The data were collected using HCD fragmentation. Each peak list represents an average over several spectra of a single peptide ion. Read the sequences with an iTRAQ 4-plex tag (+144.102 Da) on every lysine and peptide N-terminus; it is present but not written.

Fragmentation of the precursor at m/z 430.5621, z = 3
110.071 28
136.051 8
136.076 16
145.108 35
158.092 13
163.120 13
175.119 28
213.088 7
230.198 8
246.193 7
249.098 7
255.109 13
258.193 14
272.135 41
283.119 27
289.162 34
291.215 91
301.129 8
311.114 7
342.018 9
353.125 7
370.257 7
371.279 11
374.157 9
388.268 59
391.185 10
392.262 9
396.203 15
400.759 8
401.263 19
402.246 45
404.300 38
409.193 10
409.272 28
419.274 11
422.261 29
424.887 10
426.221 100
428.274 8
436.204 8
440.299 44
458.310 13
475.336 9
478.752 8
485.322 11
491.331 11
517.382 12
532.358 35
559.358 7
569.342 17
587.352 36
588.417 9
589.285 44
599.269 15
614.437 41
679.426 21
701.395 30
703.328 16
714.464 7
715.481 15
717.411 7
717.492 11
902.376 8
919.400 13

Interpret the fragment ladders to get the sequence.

Precursor at m/z 430.5621 and 3+, hence neutral mass 1288.664 Da.

y series | from C-terminus | start H2O + H+ (19.018):
y1 175.119: +156.101 = R
y2 289.162: +114.043 = N
y3 426.221: +137.059 = H
y4 589.285: +163.064 = Y
y5 703.328: +114.043 = N
y7 919.400: +216.072 = a gap that fits D + T, or E + S (order open)
Final y -> MH+: 370.27 = perhaps L/I + L/I, after taking off the terminal +144.10

From the N-terminus, the b series, with one proton (1.007) as its origin:
b1 258.193: +257.186 = L/I with the terminal +144.10
b2 371.279: +113.086 = L/I
b3 458.310: +87.031 = S
b4 587.352: +129.042 = E
b5 701.395: +114.043 = N

We match the spectrum to LISENYHNR, calculated mass 1288.665 Da. These steps cannot tell L from I.

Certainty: 0.99
Assignments: y3 426.221 | b3-H2O 440.299 | y4 589.285 | y2-NH3 272.135 | b4 587.352 | intact tag 145.108 | y2 289.162 | b5 701.395 | y1 175.119 | immonium H 110.071 | b4-H2O 569.342 | immonium Y 136.076 | y5 703.328 | b1 258.193 | b3 458.310 | y1-NH3 158.092 | y7 919.400 | b2 371.279 | precursor-NH3^3+ 424.887 | y3-NH3 409.193 | y7-NH3 902.376 | int YH 301.129 | a1 230.198 | a4 559.358